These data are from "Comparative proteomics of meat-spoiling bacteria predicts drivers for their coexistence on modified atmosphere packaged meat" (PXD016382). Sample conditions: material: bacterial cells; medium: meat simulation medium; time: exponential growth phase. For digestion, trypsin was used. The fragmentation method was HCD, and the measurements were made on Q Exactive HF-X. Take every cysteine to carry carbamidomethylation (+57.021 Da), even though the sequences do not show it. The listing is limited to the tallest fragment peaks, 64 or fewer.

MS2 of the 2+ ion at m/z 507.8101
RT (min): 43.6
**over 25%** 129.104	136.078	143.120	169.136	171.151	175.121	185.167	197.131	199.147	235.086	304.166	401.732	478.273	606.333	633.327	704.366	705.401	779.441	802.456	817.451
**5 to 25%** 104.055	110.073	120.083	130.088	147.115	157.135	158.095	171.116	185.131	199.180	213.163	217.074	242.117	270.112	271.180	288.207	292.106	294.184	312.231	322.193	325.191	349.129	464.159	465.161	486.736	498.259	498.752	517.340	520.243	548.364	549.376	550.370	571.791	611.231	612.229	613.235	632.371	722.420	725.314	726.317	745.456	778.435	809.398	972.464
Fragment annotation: 147.115: y1 +K; 294.184: y2 +F; 478.273: y4 +PS; 606.333: y6 +GA; 705.401: y7 +V; 802.456: y8 +P; 401.732: y8++; 213.163: b2 +IV; 129.104: y1-H2O; 130.088: y1-NH3; 185.167: a2; 325.191: internal PVGA; 120.083: imm. F
Best candidate: IVPVGAPSFK (confident)
Mods: none
Chemical formula: C49H79N11O12
Theoretical neutral mass: 1013.5910 Da
Bonds covered: 6 of 9
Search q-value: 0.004
Protein match: Enolase (eno, A0AAW9JYH5)
Position in protein: 167-176